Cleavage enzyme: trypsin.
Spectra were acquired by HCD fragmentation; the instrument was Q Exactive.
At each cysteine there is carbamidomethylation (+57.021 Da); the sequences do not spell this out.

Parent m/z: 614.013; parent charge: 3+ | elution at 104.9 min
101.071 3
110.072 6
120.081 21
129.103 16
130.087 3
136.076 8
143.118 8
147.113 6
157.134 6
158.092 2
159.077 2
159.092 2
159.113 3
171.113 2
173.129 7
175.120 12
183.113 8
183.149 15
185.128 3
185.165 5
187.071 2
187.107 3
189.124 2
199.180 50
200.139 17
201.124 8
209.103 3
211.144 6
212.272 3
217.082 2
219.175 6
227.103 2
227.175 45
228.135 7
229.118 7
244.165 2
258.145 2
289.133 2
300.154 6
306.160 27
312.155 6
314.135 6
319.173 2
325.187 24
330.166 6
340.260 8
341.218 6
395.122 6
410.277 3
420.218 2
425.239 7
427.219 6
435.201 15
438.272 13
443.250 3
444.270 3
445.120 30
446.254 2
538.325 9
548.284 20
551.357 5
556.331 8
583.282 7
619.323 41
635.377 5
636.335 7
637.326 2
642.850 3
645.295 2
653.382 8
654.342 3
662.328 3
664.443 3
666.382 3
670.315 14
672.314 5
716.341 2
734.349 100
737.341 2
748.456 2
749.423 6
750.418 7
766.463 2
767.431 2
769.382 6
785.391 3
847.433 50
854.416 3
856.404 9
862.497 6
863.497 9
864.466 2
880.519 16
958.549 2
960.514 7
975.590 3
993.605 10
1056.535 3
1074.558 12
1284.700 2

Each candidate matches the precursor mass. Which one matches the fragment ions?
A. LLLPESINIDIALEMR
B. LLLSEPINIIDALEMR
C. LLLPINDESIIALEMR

LLLSEPINIIDALEMR, candidate B. Matched b and y ions stand at 14 for A, 18 for B and 8 for C.

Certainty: 99%
Annotated peaks:
- y(1), 175.120
- y(2), 306.160
- y(3), 435.201
- y(4), 548.284
- y(5), 619.323
- y(6), 734.349
- y(7), 847.433
- y(8), 960.514
- y(9), 1074.558
- y(11), 1284.700
- y(11) 2+, 642.850
- b(2), 227.175
- b(3), 340.260
- b(5), 556.331
- b(6), 653.382
- b(7), 766.463
- b(8), 880.519
- b(9), 993.605
- y(1)-NH3, 158.092
- y(2)-NH3, 289.133
- y(3)-H2O 2+, 209.103
- y(6)-H2O, 716.341
- y(9)-H2O, 1056.535
- b(5)-H2O, 538.325
- b(6)-H2O, 635.377
- b(7)-H2O, 748.456
- b(8)-H2O, 862.497
- b(8)-NH3, 863.497
- b(9)-H2O, 975.590
- a(2), 199.180
- AL-CO internal, 157.134
- DA-CO internal, 159.077
- LS-CO internal, 173.129
- LS-H2O internal, 183.113
- PI-CO internal, 183.149
- AL internal, 185.128
- DA internal, 187.071
- IN-CO internal, 200.139
- LS internal, 201.124
- PI internal, 211.144
- SE internal, 217.082
- EP internal, 227.103
- IN internal, 228.135
- ID internal, 229.118
- IDA internal, 300.154
- LSE-H2O internal, 312.155
- SEP internal, 314.135
- PIN internal, 325.187
- LSE internal, 330.166
- INI internal, 341.218
- LSEP internal, 427.219
- PINI internal, 438.272
- LLSE internal, 443.250
- PINII internal, 551.357
- PINIID internal, 666.382